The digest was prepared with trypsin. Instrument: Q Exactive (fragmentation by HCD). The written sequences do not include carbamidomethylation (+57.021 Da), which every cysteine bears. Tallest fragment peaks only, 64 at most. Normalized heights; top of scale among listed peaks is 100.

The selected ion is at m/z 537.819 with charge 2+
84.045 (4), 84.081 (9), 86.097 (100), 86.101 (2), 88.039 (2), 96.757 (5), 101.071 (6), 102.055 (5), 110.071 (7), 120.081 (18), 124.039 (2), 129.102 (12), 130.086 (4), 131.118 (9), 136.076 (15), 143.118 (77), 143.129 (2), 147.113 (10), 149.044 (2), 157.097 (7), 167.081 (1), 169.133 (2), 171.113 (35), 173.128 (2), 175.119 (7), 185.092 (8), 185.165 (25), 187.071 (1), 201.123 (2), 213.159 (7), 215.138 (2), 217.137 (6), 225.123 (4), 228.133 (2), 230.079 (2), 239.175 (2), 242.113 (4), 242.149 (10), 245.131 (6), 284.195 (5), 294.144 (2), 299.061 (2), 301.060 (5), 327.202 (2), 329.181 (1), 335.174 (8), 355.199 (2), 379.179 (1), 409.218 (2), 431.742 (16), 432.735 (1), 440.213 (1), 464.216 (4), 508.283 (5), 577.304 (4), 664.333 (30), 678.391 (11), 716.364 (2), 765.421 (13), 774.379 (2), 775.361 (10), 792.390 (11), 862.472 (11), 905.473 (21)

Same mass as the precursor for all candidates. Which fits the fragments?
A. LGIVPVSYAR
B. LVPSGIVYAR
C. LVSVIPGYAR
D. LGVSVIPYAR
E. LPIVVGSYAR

Answer: B

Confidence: confident, 99%
Labelled peaks: y1 (175.119), y3 (409.218), y4 (508.283), y6 (678.391), y7 (765.421), y8 (862.472), y8^2 (431.742), b2 (213.159), a2 (185.165), PSG internal (242.113), PSGI internal (355.199), imm. L/I (86.097), imm. Y (136.076)
Likely interfering peptide: AVLQSLEGMK (2+, m/z 538.29): y1 (147.113), b2 (171.113), b3 (284.195), y3 (335.174), y4 (464.216), y5 (577.304), y6 (664.333), y7 (792.390), y8 (905.473)